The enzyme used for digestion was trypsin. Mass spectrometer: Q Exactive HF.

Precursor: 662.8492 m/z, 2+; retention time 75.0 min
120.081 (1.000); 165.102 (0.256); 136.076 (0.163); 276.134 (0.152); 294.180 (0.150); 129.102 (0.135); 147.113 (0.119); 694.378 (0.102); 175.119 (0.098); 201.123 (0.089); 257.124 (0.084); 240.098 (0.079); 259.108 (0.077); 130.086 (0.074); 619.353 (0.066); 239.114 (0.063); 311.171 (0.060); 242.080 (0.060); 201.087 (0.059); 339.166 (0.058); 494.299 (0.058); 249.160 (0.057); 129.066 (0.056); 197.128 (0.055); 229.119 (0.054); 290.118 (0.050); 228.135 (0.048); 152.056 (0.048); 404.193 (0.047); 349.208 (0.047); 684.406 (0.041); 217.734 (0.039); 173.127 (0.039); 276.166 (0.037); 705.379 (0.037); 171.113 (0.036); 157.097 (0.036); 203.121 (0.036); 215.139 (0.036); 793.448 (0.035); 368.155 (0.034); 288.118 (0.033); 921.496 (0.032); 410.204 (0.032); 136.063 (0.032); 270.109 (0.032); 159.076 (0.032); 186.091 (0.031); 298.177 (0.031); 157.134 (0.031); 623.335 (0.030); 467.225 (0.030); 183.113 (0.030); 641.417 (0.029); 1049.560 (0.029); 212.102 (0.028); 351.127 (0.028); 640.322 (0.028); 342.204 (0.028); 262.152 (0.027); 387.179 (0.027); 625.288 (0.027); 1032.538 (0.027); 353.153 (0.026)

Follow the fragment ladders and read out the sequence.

The 2+ precursor ion, m/z 662.8492, has neutral mass 1323.684 Da.

Series: y; read from: C-terminus; start: water plus a proton (19.018):
y1 147.113: +128.095 = K
y2 294.180: +147.067 = F
y4 494.299: +200.119 = a gap that may be L/I + S, or T + V (this step gives no order)
y5 623.335: +129.036 = E
y6 694.378: +71.043 = A
y7 793.448: +99.070 = V
y8 921.496: +128.048 = Q
y9 1049.560: +128.064 = Q
Intact peptide (MH+) less the final y ion: 275.13 = a gap that may be F + Q, or K + M(+15.99) (this step gives no order)

Take a proton (1.007) as the start and read the b series from the N-terminus:
b2 276.134: +275.127 = a gap that may be F + Q, or K + M(+15.99) (this step gives no order)
b3 404.193: +128.059 = Q

That gives <gap 275.127>QQVAE<gap 200.119>FK; these steps do not settle the rest.

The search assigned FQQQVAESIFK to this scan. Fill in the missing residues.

- FQ: calculated 275.127, observed 275.127
- SI: calculated 200.116, observed 200.119
Peptide mass: 1323.682 Da (calculated).

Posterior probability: 99%
Labelled peaks: Imm-F = 120.081 | y(1)-H2O = 129.102 | y(1)-NH3 = 130.086 | y(1) = 147.113 | internal VA = 171.113 | internal SI-CO = 173.127 | internal SI-H2O = 183.113 | internal AE = 201.087 | internal SI = 201.123 | internal QV = 228.135 | internal QQ = 257.124 | b(2)-NH3 = 259.108 | internal AES-H2O = 270.109 | b(2) = 276.134 | internal AES = 288.118 | y(2) = 294.180 | b(3) = 404.193 | y(4) = 494.299 | y(5) = 623.335 | y(6) = 694.378 | y(7) = 793.448 | y(8) = 921.496 | y(9)-NH3 = 1032.538 | y(9) = 1049.560